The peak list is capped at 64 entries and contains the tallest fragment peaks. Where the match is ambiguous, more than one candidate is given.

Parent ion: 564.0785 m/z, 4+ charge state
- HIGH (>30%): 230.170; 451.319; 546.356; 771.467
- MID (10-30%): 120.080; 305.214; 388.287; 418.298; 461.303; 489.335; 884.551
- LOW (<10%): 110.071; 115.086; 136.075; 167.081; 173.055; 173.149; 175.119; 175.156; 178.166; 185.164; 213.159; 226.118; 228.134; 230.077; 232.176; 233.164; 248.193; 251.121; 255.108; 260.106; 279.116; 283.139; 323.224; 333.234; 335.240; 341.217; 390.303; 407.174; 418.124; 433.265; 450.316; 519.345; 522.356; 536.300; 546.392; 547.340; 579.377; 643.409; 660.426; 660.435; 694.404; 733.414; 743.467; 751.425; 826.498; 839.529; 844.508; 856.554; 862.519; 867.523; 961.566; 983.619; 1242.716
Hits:
- (+304.21)-LAGPQLVQMFIGDGAK(+304.21) | 99%
Mods: a TMTpro tag on the N-terminus and a TMTpro tag on K16 | Precursor error: +0.0 ppm | Explained intensity: 69% | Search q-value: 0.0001 | From protein: 26S proteasome regulatory subunit 6A (Psmc3, O88685) | Residues: 254-269 | Observed mass: 2252.285 Da | Order taken from the database: Q8-M9, F10-I11
Peak assignments: 451.319 y1; 522.356 y2; 579.377 y3; 694.404 y4; 751.425 y5; 418.298 b1; 489.335 b2; 546.356 b3; 643.409 b4; 771.467 b5; 884.551 b6; 983.619 b7; 1242.716 b9; 733.414 y5-H2O; 867.523 b6-NH3; 390.303 a1; 743.467 a5; 856.554 a6; 173.055 int(GD); 185.164 int(LV-CO); 213.159 int(LV); 226.118 int(PQ); 228.134 int(VQ); 230.077 int(GDG); 251.121 int(MF-CO); 260.106 int(QM); 279.116 int(MF); 283.139 int(GPQ); 341.217 int(QLV); 407.174 int(QMF); 120.080 immonium F; 305.214 whole tag

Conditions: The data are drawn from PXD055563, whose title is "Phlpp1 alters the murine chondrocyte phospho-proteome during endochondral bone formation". Material from Mus musculus was analysed. The proteins underwent trypsin digestion. Recorded on Orbitrap Fusion Lumos.